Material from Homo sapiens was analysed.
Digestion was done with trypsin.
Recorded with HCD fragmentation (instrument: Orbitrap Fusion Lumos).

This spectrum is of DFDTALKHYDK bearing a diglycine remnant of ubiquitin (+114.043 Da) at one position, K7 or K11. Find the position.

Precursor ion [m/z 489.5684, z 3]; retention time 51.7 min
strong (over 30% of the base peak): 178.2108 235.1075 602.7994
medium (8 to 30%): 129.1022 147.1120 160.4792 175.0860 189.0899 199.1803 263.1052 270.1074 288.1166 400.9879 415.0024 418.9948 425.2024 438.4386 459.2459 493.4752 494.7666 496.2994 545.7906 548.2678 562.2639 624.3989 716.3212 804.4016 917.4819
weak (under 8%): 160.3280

The ions y1 at 147.1120, y3 at 425.2024 and y4 at 562.2639 fit K7 and not K11. DFDTALK[GG]HYDK, modified at K7.

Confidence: firm, 99%
Fragment matches:
147.1120 y1 +K
425.2024 y3 +YD
562.2639 y4 +H
804.4016 y5 +K[GG]
917.4819 y6 +L
459.2459 y6++
494.7666 y7++ +A
602.7994 y9++ +DT
263.1052 b2 +DF
129.1022 y1-H2O
235.1075 a2
270.1074 int(DTA-H2O)
288.1166 int(DTA)